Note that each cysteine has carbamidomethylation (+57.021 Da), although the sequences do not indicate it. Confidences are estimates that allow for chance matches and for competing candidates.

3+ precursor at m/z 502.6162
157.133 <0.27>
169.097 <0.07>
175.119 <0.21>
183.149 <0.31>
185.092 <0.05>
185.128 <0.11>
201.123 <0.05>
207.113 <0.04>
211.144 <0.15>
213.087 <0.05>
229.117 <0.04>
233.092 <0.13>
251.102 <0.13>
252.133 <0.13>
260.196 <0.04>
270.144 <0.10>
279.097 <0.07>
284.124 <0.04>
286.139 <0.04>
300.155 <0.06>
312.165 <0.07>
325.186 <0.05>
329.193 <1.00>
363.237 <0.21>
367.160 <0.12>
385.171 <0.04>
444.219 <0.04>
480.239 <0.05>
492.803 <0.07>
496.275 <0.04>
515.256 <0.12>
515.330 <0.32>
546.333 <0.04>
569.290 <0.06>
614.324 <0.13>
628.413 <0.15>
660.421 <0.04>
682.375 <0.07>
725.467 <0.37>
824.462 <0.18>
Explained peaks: 175.119 y_1, 329.193 y_3, 444.219 y_4, 515.256 y_5, 614.324 y_6, 824.462 y_8, 185.128 b_2, 300.155 b_3, 569.290 b_6, 682.375 b_7, 312.165 y_3-NH3, 157.133 a_2, 169.097 internal-PA, 183.149 internal-LP-CO, 185.092 internal-DP-CO, 201.123 internal-ID-CO, 211.144 internal-LP, 213.087 internal-DP, 229.117 internal-ID, 252.133 internal-PAT-H2O, 270.144 internal-PAT, 284.124 internal-DPA, 286.139 internal-VAD, 385.171 internal-DPAT, 496.275 internal-PLVAD
Call: AIDPATLPLVADPGR
Est. probability: 0.99
Chemical formula: C67H112N18O21
Explained intensity: 65%
Cleavages seen: 9 of 14
Source protein: Fumarylacetoacetate hydrolase family protein (SPO2435, Q5LQQ3)
Organism: Ruegeria pomeroyi

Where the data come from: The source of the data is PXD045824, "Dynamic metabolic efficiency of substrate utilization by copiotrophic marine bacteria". Organisms in this study: Alteromonas macleodii and Ruegeria pomeroyi DSS-3. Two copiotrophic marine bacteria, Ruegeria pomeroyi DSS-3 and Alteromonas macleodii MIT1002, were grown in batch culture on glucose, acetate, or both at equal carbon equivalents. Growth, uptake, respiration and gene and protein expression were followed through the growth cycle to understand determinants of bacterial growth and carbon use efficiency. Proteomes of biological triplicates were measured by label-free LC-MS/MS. Sample conditions: strain: DSS-3; material: cells; medium: glucose + acetate. The digest was prepared with trypsin. The experiment used Orbitrap Fusion as its mass spectrometer.